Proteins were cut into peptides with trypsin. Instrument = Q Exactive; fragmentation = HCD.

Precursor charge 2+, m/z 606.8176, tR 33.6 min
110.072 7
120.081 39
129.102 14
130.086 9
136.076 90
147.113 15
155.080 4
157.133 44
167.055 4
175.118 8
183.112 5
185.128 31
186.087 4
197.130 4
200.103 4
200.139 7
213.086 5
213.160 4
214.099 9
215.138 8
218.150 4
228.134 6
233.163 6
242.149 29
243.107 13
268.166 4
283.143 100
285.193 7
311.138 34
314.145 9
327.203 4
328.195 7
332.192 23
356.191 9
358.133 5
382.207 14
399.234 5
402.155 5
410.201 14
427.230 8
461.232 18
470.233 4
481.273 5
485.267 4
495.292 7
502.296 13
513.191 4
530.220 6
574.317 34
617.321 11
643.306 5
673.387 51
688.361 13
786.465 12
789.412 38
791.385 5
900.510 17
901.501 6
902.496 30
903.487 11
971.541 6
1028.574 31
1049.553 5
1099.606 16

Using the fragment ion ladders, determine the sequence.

The precursor ion at m/z 606.8176 carries charge 2+, so its neutral mass is 1211.621 Da.

y series, C-terminal end first, starting from the mass of water plus a proton (19.018):
y1 147.113: +128.095 = K
y? 502.296: +355.183 = residues not identified by this step
y? 617.321: +115.025 = D
y? 688.361: +71.040 = A
y? 789.412: +101.051 = T
y? 902.496: +113.084 = L/I
y? 1049.553: +147.057 = F
From the final y ion to the full peptide (MH+): 163.07 = Y

What the steps support is YFLTAD[gap 355.183]K; they leave the rest open. L is written for L/I.

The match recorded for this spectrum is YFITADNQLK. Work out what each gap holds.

NQL accounts for the 355.183 gap (calc. 355.186).
Total: 1211.619 Da calculated, 1211.621 Da from the precursor.

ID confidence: 99%
Fragment matches: Imm-F 120.08, y1-H2O 129.10, y1-NH3 130.09, Imm-Y 136.08, y1 147.11, internal IT-H2O 197.13, internal IT 215.14, internal QL 242.15, internal NQ 243.11, a2 283.14, b2 311.14, internal NQL 356.19, internal DNQ 358.13, y4-NH3 485.27, y4 502.30, y5 617.32, y6 688.36, y7 789.41, y8 902.50, y9 1049.55